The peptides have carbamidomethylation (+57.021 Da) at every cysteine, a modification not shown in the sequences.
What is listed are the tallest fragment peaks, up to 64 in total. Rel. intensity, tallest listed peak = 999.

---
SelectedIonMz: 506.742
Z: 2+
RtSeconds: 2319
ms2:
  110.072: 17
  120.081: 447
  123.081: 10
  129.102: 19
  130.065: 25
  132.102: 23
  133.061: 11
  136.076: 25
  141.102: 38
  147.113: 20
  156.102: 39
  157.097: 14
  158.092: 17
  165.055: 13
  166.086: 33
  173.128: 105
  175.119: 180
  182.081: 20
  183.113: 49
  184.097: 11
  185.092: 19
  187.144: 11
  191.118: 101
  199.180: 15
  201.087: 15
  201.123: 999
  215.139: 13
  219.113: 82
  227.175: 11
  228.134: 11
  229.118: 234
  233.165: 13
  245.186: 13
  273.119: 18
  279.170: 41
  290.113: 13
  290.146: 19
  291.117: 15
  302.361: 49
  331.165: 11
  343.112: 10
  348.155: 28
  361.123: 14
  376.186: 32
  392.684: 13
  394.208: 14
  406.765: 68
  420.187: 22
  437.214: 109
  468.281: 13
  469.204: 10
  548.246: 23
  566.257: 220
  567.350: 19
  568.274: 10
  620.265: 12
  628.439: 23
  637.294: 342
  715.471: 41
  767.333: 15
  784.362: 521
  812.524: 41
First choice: DIFAEFDR (confidence 99%)
Explained intensity: 78%
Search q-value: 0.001
Order taken from the database: D1-I2
Assigned peaks: {"y1": 175.12, "y2": 290.15, "y3": 437.21, "y4": 566.26, "y5": 637.29, "y6": 784.36, "y6(2+)": 392.68, "b2": 229.12, "b3": 376.19, "y1-17": 158.09, "y2-17": 273.12, "y3-17": 420.19, "y4-18": 548.25, "y5-17": 620.27, "y6-17": 767.33, "a2": 201.12, "internal-FA-28": 191.12, "internal-AE": 201.09, "internal-FA": 219.11, "internal-FAE": 348.16, "immonium F": 120.08}

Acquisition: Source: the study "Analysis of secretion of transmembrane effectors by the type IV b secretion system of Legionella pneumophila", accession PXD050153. The sample comes from Legionella pneumophila. The sample was digested using trypsin. Fragmentation was carried out by HCD, with Q Exactive as the instrument.